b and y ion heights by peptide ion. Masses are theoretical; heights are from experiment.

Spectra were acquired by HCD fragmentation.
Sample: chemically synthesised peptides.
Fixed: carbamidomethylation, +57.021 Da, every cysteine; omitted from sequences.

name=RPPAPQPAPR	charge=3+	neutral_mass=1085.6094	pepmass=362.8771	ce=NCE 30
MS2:
422.251 (100) <b4>
440.262 (98) <y4>
254.161 (13) <b2>
272.172 (11) <y2>
175.119 (6) <y1>
220.634 (6) <y4²⁺>
343.209 (5) <y3>
647.362 (4) <b6>
260.156 (2) <b5²⁺>
351.214 (2) <b3>
519.304 (2) <b5>
568.320 (2) <y5>
665.373 (2) <y6>
211.629 (1) <b4²⁺>
324.185 (1) <b6²⁺>
333.190 (1) <y6²⁺>

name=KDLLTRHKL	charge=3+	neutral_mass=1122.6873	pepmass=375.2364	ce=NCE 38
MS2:
654.405 (100) <y5>
767.489 (90) <y6>
260.197 (24) <y2>
132.102 (21) <y1>
397.256 (19) <y3>
553.357 (14) <y4>
864.505 (14) <b7>
432.756 (12) <b7²⁺>
384.248 (10) <y6²⁺>
571.345 (10) <b5>
244.129 (7) <b2>
327.706 (5) <y5²⁺>
357.213 (5) <b3>

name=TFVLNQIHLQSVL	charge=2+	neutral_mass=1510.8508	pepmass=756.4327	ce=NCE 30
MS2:
249.123 (100) <b2>
348.192 (45) <b3>
1164.674 (21) <y10>
1051.589 (18) <y9>
1263.742 (16) <y11>
696.404 (15) <y6>
809.488 (7) <y7>
1194.663 (7) <b10>
231.170 (6) <y2>
1066.604 (6) <b9>
461.276 (5) <b4>
703.377 (5) <b6>
937.547 (5) <y8>
953.520 (5) <b8>
132.102 (4) <y1>
641.351 (4) <b11²⁺>
1281.695 (4) <b11>
575.319 (3) <b5>
597.835 (3) <b10²⁺>
816.461 (3) <b7>
318.202 (2) <y3>
446.261 (2) <y4>

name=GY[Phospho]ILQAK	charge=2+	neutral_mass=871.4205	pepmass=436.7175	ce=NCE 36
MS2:
301.058 (100) <b2>
218.150 (41) <y2>
459.293 (39) <y4>
414.142 (28) <b3>
147.113 (20) <y1>
572.377 (18) <y5>
346.208 (17) <y3>
527.227 (3) <b4>

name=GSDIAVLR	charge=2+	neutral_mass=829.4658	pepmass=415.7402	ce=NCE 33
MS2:
458.309 (100) <y4>
175.119 (59) <y1>
571.393 (29) <y5>
387.271 (28) <y3>
686.420 (26) <y6>
260.088 (15) <b3>
288.203 (15) <y2>
145.061 (7) <b2>

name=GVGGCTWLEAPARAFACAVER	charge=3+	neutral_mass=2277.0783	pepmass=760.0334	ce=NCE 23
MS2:
780.901 (100) <y14²⁺>
1061.501 (97) <y19²⁺>
724.359 (86) <y13²⁺>
873.941 (75) <y15²⁺>
924.465 (65) <y16²⁺>
659.838 (60) <y12²⁺>
624.319 (49) <y11²⁺>
157.097 (26) <b2>
1004.480 (26) <y17²⁺>
1032.991 (20) <y18²⁺>
431.171 (18) <b5>
532.218 (10) <b6>
718.298 (10) <b7>
831.382 (10) <b8>
1031.462 (10) <b10>
214.119 (8) <b3>
960.424 (8) <b9>
271.140 (7) <b4>
705.335 (6) <y6>
175.119 (2) <y1>
678.330 (2) <b13²⁺>
713.848 (2) <b14²⁺>
787.383 (2) <b15²⁺>
852.403 (2) <y7>
540.274 (1) <y9²⁺>

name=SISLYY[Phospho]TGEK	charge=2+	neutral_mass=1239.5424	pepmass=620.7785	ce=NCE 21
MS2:
1040.434 (100) <y8>
201.123 (49) <b2>
840.318 (49) <y6>
520.720 (33) <y8²⁺>
677.254 (19) <y5>
953.402 (19) <y7>
288.155 (15) <b3>
401.239 (5) <b4>
434.225 (4) <y4>
477.204 (3) <y7²⁺>
564.303 (3) <b5>
333.177 (2) <y3>
420.662 (2) <y6²⁺>
577.262 (2) <y9²⁺>
147.113 (1) <y1>

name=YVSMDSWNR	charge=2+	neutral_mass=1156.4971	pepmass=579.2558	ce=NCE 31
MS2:
895.373 (100) <y7>
562.273 (19) <y4>
263.139 (15) <b2>
677.300 (14) <y5>
808.341 (9) <y6>
994.441 (7) <y8>
175.119 (5) <y1>
350.171 (3) <b3>
289.162 (1) <y2>
475.241 (1) <y3>

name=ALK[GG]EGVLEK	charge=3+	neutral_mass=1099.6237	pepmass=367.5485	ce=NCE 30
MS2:
389.239 (100) <y3>
147.113 (82) <y1>
545.329 (76) <y5>
276.155 (64) <y2>
674.372 (64) <y6>
185.128 (41) <b2>
488.308 (18) <y4>
427.266 (17) <b3>
458.759 (12) <y7²⁺>
195.123 (9) <y3²⁺>
214.137 (6) <b3²⁺>
556.309 (5) <b4>
515.301 (3) <y8²⁺>
712.399 (3) <b6>
916.510 (3) <y7>
244.658 (2) <y4²⁺>
278.658 (2) <b4²⁺>
413.245 (2) <b7²⁺>

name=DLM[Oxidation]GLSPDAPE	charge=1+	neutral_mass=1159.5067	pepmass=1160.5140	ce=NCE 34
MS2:
245.113 (100) <y2>
528.230 (49) <y5>
433.175 (35) <b4>
316.150 (25) <y3>
615.262 (20) <y6>
546.259 (16) <b5>
376.154 (15) <b3>
633.291 (14) <b6>
916.408 (6) <b9>
229.118 (5) <b2>
431.177 (2) <y4>

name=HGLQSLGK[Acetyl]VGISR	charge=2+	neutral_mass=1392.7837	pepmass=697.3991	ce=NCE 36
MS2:
1256.732 (100) <y12>
195.088 (92) <b2>
958.568 (68) <y9>
1086.627 (55) <y10>
1199.711 (50) <y11>
758.452 (41) <y7>
308.172 (30) <b3>
871.536 (20) <y8>
175.119 (17) <y1>
531.325 (17) <y5>
432.257 (12) <y4>
436.230 (5) <b4>
863.473 (4) <b8>
962.542 (4) <b9>

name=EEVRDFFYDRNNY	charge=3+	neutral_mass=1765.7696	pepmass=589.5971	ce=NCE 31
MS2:
844.358 (100) <y6>
681.295 (72) <y5>
776.357 (39) <b6>
754.849 (33) <y11²⁺>
793.355 (28) <b12²⁺>
566.268 (22) <y4>
182.081 (19) <y1>
923.426 (18) <b7>
991.427 (15) <y7>
736.334 (10) <b11²⁺>
629.289 (9) <b5>
705.315 (9) <y10²⁺>
422.683 (5) <y6²⁺>
819.371 (4) <y12²⁺>
259.092 (3) <b2>
462.217 (3) <b7²⁺>